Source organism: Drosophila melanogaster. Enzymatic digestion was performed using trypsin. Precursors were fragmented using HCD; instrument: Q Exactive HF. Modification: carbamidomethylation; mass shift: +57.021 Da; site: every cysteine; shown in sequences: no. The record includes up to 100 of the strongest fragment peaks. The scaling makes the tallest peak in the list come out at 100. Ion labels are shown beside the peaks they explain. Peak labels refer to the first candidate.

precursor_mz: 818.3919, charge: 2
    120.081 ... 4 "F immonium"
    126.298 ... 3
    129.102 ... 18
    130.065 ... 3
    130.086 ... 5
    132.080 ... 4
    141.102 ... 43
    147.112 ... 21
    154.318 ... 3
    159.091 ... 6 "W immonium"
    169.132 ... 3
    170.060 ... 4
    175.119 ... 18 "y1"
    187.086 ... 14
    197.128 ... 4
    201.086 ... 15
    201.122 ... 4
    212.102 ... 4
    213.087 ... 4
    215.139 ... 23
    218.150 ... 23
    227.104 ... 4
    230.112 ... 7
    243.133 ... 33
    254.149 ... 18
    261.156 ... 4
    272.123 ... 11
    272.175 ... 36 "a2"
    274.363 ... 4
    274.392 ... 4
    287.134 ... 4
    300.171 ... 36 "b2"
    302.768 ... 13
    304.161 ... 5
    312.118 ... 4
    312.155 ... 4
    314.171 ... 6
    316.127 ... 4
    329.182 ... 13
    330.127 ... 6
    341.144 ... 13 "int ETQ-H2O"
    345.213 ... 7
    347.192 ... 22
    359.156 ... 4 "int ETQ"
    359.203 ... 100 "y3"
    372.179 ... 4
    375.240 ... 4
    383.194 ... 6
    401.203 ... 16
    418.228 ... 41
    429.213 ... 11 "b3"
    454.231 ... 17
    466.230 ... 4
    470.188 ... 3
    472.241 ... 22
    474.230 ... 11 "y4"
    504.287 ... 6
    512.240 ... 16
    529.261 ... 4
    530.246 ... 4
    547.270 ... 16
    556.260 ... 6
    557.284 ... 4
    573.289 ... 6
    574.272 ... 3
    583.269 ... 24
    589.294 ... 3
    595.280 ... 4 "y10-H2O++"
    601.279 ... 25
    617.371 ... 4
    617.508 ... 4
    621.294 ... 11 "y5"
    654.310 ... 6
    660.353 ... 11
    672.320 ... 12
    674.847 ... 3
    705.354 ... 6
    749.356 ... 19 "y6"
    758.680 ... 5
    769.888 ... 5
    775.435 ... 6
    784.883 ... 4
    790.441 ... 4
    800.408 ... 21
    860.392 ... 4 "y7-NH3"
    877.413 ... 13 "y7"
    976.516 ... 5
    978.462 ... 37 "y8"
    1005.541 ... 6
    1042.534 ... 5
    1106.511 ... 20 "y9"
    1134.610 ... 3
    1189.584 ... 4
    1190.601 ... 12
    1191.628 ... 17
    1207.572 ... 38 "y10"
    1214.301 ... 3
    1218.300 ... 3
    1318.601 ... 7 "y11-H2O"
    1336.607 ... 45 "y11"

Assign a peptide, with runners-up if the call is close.
LWETQTQQFDPSR [confident, 99%]

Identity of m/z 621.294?
m/z 621.294 = y5; the last 5 residues (FDPSR), charge 1+.

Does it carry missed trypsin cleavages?
Zero.